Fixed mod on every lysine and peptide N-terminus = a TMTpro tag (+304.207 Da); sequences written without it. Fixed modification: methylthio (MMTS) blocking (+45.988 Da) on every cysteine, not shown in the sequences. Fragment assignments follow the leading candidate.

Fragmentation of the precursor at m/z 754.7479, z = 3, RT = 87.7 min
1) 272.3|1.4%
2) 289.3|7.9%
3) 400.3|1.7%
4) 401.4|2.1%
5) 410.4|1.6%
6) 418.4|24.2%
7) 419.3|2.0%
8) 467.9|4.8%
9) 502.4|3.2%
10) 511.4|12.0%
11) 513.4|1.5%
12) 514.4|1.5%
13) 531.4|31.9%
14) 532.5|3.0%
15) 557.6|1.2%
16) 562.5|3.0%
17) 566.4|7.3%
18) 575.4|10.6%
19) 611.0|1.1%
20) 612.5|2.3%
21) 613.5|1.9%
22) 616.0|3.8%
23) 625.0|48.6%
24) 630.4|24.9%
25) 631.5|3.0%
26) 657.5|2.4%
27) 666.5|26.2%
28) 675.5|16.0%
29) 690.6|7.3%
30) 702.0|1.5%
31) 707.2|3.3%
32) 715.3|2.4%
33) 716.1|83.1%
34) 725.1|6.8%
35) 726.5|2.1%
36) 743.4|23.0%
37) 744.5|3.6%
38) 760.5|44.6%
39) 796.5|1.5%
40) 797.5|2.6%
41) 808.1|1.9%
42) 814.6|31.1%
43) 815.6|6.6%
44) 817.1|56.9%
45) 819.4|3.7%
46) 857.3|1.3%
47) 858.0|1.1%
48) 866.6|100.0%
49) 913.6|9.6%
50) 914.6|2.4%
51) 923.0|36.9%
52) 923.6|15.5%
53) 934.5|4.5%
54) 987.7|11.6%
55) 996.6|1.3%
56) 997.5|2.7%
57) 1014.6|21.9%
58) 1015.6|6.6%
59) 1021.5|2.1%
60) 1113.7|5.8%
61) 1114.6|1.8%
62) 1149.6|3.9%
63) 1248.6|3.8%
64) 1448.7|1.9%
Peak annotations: 289.3 [y2], 401.4 [y3-NH3], 418.4 [y3], 419.3 [y3 isotope], 511.4 [b7++], 531.4 [y4], 532.5 [y4 isotope], 562.5 [b3], 575.4 [b8++], 616.0 [b9-H2O++], 625.0 [b9++], 630.4 [y5], 631.5 [y5 isotope], 666.5 [b10-H2O++], 675.5 [b10++], 690.6 [b4], 716.1 [b11-H2O++], 725.1 [b11++], 726.5 [y6-NH3], 743.4 [y6], 744.5 [y6 isotope], 760.5 [b12++], 797.5 [y7-NH3], 814.6 [y7], 815.6 [y7 isotope], 817.1 [b13++], 819.4 [b5], 866.6 [b14++], 913.6 [y8], 914.6 [y8 isotope], 923.0 [b15++], 934.5 [b6], 987.7 [b16++], 1014.6 [y9], 1015.6 [y9 isotope], 1021.5 [b7], 1113.7 [y10], 1114.6 [y10 isotope], 1149.6 [b8], 1248.6 [b9]
First choice: GSLQEDSQVTVAIVLENR (prob. 99%)
Formula: C90[13C]7H165N25[15N]2O34; Precursor mass error: +1.4 ppm; Bonds covered: 14 of 17; Measured neutral mass: 2261.222 Da

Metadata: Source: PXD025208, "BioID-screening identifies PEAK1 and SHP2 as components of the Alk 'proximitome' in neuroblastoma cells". Organism(s): Homo sapiens. Cleaved with trypsin. How were the spectra acquired? On Orbitrap Fusion Lumos, using CID. MS2 resolution: low (0.5 m/z tolerance).